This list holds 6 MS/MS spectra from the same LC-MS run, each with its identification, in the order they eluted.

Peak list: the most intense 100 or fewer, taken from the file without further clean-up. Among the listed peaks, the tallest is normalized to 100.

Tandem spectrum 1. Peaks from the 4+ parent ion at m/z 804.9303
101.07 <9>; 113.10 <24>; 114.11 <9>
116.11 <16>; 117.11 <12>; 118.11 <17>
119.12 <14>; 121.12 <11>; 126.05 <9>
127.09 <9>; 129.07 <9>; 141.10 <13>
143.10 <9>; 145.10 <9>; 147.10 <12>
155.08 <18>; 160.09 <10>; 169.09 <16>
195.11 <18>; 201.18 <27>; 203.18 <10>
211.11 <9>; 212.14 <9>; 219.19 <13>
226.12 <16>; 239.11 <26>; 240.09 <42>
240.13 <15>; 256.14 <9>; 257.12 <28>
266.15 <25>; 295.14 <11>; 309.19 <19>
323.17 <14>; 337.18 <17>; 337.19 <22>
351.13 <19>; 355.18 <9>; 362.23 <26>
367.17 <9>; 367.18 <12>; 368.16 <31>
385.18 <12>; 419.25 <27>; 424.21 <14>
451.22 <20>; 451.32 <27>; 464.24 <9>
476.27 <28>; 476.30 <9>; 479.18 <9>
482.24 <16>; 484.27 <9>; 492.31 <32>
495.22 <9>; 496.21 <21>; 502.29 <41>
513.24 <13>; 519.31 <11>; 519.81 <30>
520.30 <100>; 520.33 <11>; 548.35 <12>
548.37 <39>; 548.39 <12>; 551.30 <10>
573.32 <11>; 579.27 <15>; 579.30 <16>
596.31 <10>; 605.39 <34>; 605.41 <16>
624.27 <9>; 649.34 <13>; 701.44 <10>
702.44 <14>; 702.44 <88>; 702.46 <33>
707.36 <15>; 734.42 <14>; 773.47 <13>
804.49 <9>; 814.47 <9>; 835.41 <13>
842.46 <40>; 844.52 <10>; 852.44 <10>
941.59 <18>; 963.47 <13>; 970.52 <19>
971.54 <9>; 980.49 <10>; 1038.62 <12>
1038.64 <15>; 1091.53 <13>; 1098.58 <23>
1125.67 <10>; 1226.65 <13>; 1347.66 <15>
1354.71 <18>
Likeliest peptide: [+304.2054]-GGTPPQQQQQQQQQPGASPPAAPGPK[+304.2054]
Chance of being right: 99%
Also possible: none
Monoisotopic mass: 3215.6897 Da
Source protein: Glutaminase kidney isoform, mitochondrial (Gls, D3Z7P3)
Organism: Mus musculus
Assignments:
- y1, 451.32
- y2, 548.37
- y3, 605.39
- y4, 702.44
- y5, 773.47
- y6, 844.52
- y7, 941.59
- y8, 1038.62
- y8++, 519.81
- y9, 1125.67
- b1, 362.23
- b2, 419.25
- b3, 520.30
- b6, 842.46
- b7, 970.52
- b8, 1098.58
- b9, 1226.65
- b10, 1354.71
- b3-H2O, 502.29
- a3, 492.31
- a6, 814.47
- PGA internal, 226.12
- PAA internal, 240.13
- PPQ internal, 323.17
- QQQ internal, 385.18
- PQQQ internal, 482.24
- QQQQ internal, 513.24
- tag reporter, 113.10
- tag reporter, 114.11
- tag reporter, 116.11
- tag reporter, 117.11
- tag reporter, 118.11
- tag reporter, 119.12
- tag reporter, 121.12

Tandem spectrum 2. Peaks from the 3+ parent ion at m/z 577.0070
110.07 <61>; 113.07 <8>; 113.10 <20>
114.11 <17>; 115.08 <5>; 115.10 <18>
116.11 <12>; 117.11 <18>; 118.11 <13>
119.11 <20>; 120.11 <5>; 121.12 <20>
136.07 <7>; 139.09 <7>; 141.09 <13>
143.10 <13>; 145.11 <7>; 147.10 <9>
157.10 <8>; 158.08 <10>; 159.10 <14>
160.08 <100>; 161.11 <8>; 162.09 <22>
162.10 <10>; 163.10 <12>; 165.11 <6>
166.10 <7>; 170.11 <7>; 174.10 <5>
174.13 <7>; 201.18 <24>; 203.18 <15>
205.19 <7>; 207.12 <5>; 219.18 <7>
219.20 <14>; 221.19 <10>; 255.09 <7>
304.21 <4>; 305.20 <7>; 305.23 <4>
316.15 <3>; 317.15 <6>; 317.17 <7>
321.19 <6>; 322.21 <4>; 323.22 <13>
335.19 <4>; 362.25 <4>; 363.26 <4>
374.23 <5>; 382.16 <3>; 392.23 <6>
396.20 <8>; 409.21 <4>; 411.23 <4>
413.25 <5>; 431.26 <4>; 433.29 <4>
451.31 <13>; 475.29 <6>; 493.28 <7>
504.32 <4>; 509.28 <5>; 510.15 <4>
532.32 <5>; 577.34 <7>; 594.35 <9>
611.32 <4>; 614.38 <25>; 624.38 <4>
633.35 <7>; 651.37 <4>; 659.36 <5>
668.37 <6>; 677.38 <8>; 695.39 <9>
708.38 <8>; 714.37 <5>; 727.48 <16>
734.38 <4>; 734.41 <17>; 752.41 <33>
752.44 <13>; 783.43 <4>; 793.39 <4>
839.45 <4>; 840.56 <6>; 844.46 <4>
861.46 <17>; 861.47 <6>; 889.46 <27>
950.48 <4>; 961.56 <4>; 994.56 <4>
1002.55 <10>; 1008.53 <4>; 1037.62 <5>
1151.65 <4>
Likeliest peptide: [+304.2054]-STTTGHLIYK[+304.2054]
Chance of being right: 99%
Also possible: none
Monoisotopic mass: 1728.0031 Da
Assignments:
- y1, 451.31
- y2, 614.38
- y3, 727.48
- y4, 840.56
- b2, 493.28
- b4, 695.39
- b5, 752.41
- b6, 889.46
- b7, 1002.55
- b2-H2O, 475.29
- b4-H2O, 677.38
- b5-H2O, 734.41
- a6, 861.47
- imm(Y), 136.07
- tag reporter, 113.10
- tag reporter, 114.11
- tag reporter, 115.10
- tag reporter, 116.11
- tag reporter, 117.11
- tag reporter, 118.11
- tag reporter, 119.11
- tag reporter, 120.11
- tag reporter, 121.12

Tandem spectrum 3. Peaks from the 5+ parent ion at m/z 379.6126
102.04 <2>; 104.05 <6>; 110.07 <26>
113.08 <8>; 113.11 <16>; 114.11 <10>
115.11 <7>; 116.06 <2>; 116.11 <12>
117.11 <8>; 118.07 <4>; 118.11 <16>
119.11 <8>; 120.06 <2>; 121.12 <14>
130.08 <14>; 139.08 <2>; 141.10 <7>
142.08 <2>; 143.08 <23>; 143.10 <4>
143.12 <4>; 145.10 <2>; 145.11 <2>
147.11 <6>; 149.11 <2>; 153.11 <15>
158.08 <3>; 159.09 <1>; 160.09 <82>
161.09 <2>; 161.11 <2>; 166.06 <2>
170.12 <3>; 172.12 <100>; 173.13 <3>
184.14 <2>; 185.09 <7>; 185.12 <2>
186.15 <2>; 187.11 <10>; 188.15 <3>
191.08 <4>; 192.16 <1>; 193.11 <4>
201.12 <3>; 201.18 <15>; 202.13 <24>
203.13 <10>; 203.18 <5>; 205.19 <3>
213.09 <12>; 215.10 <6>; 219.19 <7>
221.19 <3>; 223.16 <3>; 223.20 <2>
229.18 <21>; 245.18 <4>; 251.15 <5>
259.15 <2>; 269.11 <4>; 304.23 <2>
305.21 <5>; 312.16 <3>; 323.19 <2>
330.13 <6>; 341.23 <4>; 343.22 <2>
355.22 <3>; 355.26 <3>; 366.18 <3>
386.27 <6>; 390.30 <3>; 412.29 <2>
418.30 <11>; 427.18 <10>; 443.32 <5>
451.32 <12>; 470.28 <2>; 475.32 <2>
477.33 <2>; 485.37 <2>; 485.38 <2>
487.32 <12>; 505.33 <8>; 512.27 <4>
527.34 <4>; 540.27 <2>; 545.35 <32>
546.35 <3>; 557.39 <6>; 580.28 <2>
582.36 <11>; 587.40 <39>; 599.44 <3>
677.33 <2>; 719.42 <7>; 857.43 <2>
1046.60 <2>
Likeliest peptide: [+304.2054]-ISMPDVDLHMK[+304.2054]
Chance of being right: 90%
Also possible: none
Monoisotopic mass: 1893.0313 Da
Source protein: AHNAK nucleoprotein (Ahnak, E9Q616)
Organism: Mus musculus
Assignments:
- y1, 451.32
- y2, 582.36
- y3, 719.42
- y6, 1046.60
- b1, 418.30
- b2, 505.33
- b2-H2O, 487.32
- a1, 390.30
- a2, 477.33
- imm(M), 104.05
- imm(H), 110.07
- tag reporter, 113.11
- tag reporter, 114.11
- tag reporter, 115.11
- tag reporter, 116.11
- tag reporter, 117.11
- tag reporter, 118.11
- tag reporter, 119.11
- tag reporter, 121.12

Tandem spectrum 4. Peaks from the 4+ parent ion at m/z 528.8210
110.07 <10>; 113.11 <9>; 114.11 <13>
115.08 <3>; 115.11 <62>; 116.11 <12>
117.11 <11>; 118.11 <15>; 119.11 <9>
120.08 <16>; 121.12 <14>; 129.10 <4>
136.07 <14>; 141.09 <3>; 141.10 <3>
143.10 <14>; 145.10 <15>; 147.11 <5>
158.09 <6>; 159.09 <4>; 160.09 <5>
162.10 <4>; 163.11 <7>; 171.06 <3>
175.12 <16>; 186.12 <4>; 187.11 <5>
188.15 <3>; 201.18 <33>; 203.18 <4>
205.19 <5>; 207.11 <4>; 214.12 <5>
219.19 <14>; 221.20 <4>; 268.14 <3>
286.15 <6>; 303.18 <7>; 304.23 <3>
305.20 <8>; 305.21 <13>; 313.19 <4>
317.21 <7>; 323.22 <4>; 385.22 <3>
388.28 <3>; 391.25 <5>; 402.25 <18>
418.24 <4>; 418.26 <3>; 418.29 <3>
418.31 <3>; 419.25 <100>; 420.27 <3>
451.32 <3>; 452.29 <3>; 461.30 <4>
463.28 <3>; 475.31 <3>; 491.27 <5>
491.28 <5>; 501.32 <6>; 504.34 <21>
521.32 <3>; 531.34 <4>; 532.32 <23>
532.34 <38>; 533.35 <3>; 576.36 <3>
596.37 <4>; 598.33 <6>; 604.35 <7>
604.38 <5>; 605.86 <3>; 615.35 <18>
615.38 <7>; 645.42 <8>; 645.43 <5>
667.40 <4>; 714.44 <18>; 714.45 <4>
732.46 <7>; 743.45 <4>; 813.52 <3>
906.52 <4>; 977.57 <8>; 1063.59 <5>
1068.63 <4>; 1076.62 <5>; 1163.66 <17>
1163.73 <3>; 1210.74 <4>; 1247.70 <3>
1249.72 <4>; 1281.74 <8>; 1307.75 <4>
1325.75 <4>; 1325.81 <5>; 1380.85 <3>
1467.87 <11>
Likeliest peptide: [+304.2054]-NLLSVAYK[+304.2054]NVVGAR
Chance of being right: 99%
Also possible: none
Monoisotopic mass: 2111.2676 Da
Assignments:
- y1, 175.12
- y3, 303.18
- y4, 402.25
- y5, 501.32
- y6, 615.35
- y8, 1210.74
- y8++, 605.86
- y9, 1281.74
- y10, 1380.85
- y11, 1467.87
- b1, 419.25
- b2, 532.34
- b3, 645.42
- b4, 732.46
- y1-NH3, 158.09
- y3-NH3, 286.15
- y4-NH3, 385.22
- y6-NH3, 598.33
- b4-H2O, 714.45
- b5-H2O, 813.52
- a1, 391.25
- a2, 504.34
- NV-CO internal, 186.12
- SV internal, 187.11
- NV internal, 214.12
- NVV internal, 313.19
- YK[+304.2054] internal, 596.37
- AYK[+304.2054] internal, 667.40
- imm(Y), 136.07
- intact tag, 305.21
- tag reporter, 113.11
- tag reporter, 114.11
- tag reporter, 115.11
- tag reporter, 116.11
- tag reporter, 117.11
- tag reporter, 118.11
- tag reporter, 119.11
- tag reporter, 121.12

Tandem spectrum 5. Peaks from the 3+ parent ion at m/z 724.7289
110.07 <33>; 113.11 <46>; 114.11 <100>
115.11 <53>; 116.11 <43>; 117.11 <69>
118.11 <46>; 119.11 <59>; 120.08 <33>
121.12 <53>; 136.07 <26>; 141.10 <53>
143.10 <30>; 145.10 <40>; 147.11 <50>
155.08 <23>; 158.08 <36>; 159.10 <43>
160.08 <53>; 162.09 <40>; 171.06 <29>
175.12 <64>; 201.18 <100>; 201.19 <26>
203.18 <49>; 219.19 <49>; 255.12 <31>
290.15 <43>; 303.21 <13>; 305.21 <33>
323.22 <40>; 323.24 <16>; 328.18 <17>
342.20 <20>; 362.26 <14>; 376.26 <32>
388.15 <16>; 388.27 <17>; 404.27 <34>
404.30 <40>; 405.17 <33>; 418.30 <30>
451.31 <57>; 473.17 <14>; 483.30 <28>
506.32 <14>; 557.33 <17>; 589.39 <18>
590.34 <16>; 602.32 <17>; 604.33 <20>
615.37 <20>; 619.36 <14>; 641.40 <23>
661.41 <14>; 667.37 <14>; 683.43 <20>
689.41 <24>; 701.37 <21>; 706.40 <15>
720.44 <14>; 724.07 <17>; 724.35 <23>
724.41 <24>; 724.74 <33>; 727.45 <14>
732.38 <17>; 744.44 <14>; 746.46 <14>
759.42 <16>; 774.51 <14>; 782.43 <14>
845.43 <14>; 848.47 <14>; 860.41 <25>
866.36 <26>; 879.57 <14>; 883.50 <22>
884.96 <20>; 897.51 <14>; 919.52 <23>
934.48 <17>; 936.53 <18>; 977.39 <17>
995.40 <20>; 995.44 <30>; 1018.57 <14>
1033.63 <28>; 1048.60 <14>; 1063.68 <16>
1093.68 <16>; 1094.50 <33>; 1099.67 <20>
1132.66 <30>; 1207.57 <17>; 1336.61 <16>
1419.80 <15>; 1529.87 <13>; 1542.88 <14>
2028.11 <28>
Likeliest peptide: [+304.2054]-VK[+304.2054]ELVEFAQDDDR
Chance of being right: 90%
Also possible: none
Monoisotopic mass: 2171.1684 Da
Source protein: Clathrin interactor 1 (Clint1, Q99KN9)
Organism: Mus musculus
Assignments:
- y1, 175.12
- y2, 290.15
- y3, 405.17
- y7, 866.36
- y8, 995.40
- y10, 1207.57
- y11, 1336.61
- y12++, 884.96
- b5++, 589.39
- b7++, 727.45
- y3-NH3, 388.15
- y8-H2O, 977.39
- tag reporter, 113.11
- tag reporter, 114.11
- tag reporter, 115.11
- tag reporter, 116.11
- tag reporter, 117.11
- tag reporter, 118.11
- tag reporter, 119.11
- tag reporter, 121.12

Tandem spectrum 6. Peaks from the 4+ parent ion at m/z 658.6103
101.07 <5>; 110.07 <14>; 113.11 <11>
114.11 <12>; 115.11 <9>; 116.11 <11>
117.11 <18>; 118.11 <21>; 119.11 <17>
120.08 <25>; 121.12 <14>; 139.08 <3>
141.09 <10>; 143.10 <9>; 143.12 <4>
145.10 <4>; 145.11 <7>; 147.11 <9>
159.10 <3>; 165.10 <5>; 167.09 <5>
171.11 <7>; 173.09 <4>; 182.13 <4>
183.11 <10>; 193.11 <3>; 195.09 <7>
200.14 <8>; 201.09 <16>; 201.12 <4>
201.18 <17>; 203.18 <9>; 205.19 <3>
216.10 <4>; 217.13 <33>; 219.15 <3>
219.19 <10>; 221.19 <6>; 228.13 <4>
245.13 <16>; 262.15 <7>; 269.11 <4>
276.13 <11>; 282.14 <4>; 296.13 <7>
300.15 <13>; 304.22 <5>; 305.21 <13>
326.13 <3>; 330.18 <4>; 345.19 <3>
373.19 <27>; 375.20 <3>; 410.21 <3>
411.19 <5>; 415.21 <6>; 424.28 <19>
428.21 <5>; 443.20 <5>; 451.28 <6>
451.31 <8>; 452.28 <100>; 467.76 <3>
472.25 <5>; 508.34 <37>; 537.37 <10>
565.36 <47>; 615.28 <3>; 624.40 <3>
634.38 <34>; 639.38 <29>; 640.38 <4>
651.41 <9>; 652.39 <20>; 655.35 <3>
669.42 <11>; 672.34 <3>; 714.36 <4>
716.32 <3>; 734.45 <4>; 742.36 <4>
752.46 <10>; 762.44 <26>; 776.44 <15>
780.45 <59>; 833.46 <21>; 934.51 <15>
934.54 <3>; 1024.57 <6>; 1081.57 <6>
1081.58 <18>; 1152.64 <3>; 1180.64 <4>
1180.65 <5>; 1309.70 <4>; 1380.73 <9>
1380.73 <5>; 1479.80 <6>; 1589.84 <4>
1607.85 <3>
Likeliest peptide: [+304.2054]-FLSQPFQVAEVFTGHMGK[+304.2054]
Chance of being right: 99%
Also possible: none
Monoisotopic mass: 2630.4140 Da
Source protein: ATP synthase F(1) complex catalytic subunit beta, mitochondrial (Atp5f1b, P56480)
Organism: Mus musculus
Assignments:
- y1, 451.31
- y2, 508.34
- y3, 639.38
- y4, 776.44
- y5, 833.46
- y6, 934.51
- y6++, 467.76
- y7, 1081.58
- y8, 1180.65
- y9, 1309.70
- y9++, 655.35
- y10, 1380.73
- y11, 1479.80
- y12, 1607.85
- b1, 452.28
- b2, 565.36
- b3, 652.39
- b4, 780.45
- b6, 1024.57
- b7, 1152.64
- y12-H2O, 1589.84
- y17-H2O++, 1081.57
- b3-H2O, 634.38
- b4-H2O, 762.44
- a1, 424.28
- a2, 537.37
- a3, 624.40
- a4, 752.46
- VA-CO internal, 143.12
- VA internal, 171.11
- AE-CO internal, 173.09
- LS-H2O internal, 183.11
- GH internal, 195.09
- QV-CO internal, 200.14
- AE internal, 201.09
- LS internal, 201.12
- SQ internal, 216.10
- PF-CO internal, 217.13
- QV internal, 228.13
- PF internal, 245.13
- HM internal, 269.11
- FQ internal, 276.13
- VAE-H2O internal, 282.14
- TGH internal, 296.13
- VAE internal, 300.15
- GHM internal, 326.13
- QPF internal, 373.19
- FQV internal, 375.20
- QVAE internal, 428.21
- FTGH internal, 443.20
- PFQV internal, 472.25
- imm(Q), 101.07
- imm(H), 110.07
- intact tag, 305.21
- tag reporter, 113.11
- tag reporter, 114.11
- tag reporter, 115.11
- tag reporter, 116.11
- tag reporter, 117.11
- tag reporter, 118.11
- tag reporter, 119.11
- tag reporter, 121.12
- y3 13C, 640.38

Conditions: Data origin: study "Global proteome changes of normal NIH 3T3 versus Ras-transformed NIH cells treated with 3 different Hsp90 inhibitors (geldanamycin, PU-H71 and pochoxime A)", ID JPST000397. Sample origin: Mus musculus. Experimental condition: material: cultured fibroblast cells; time: 24 h treatment; medium: DMEM with 10% fetal bovine serum; mixed in run: normal NIH-3T3 and Ras-transformed NIH-3T3 cells treated with vehicle (DMSO), geldanamycin, PU-H71 or pochoxime A. The peptides come from proteins digested with trypsin. For these measurements the instrument was TripleTOF 5600.